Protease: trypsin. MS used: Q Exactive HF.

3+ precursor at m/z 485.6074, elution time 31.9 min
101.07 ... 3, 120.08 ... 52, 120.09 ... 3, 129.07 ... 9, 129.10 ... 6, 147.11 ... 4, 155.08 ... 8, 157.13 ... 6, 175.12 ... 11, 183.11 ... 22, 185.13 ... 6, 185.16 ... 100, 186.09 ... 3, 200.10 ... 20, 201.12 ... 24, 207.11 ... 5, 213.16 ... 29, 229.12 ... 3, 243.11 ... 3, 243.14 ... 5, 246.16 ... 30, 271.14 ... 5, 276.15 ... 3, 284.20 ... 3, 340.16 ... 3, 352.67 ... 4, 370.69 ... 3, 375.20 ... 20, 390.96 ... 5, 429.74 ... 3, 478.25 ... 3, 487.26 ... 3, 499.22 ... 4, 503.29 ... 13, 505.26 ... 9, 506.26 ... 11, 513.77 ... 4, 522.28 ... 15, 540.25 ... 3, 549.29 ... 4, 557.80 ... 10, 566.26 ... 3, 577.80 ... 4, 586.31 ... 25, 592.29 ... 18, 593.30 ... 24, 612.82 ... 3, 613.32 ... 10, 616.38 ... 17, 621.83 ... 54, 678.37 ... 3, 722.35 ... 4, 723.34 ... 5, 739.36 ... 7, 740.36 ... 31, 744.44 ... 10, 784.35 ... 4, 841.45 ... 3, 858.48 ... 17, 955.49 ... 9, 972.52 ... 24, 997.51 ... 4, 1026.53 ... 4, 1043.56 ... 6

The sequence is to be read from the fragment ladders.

The neutral mass calculated from the precursor m/z 485.6074 and charge 3+ is 1453.800 Da.

Series: y; read from: C-terminus; start: water plus a proton (19.018):
y1 175.12: +156.10 = R
y2 246.16: +71.04 = A
y3 375.20: +129.04 = E
y4 503.29: +128.09 = K
y5 616.38: +113.09 = L/I
y6 744.44: +128.06 = Q
y7 858.48: +114.04 = N
y8 972.52: +114.04 = N
y9 1043.56: +71.04 = A
Delta (MH+ - last y): 411.25 = an unresolved gap

b ions, from the N-terminus, starting at a proton (1.007):
b2 213.16: +212.15 = a gap that could be L/I + V
b3 284.20: +71.04 = A

Between the cleavages of b 284.20 and y 1043.56, by the precursor mass: 128.05 = a gap that could be Q, or A + G

Sequence with mass gaps: [212.15]A[128.05]ANNQLKEAR. L is written for L/I.

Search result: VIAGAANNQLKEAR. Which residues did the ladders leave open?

212.15 Da is VI, whose residues add up to 212.152.
128.05 Da is GA, whose residues add up to 128.059.
Calculated mass 1453.800 Da; observed 1453.800 Da.

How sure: 99%
Labelled peaks:
  101.07 Q immonium
  129.07 int AG
  157.13 int IA-CO
  175.12 y1+
  185.13 int IA
  185.16 a2+
  186.09 int AN
  200.10 int AGA
  213.16 b2+
  243.11 int NQ
  243.14 y4-H2O++
  246.16 y2+
  271.14 int AGAA
  284.20 b3+
  375.20 y3+
  429.74 y7++
  478.25 y8-NH3++
  503.29 y4+
  513.77 y9-NH3++
  522.28 y9++
  549.29 y10-NH3++
  557.80 y10++
  577.80 y11-NH3++
  586.31 y11++
  612.82 y12-H2O++
  613.32 y12-NH3++
  616.38 y5+
  621.83 y12++
  678.37 y13++
  744.44 y6+
  841.45 y7-NH3+
  858.48 y7+
  955.49 y8-NH3+
  972.52 y8+
  1026.53 y9-NH3+
  1043.56 y9+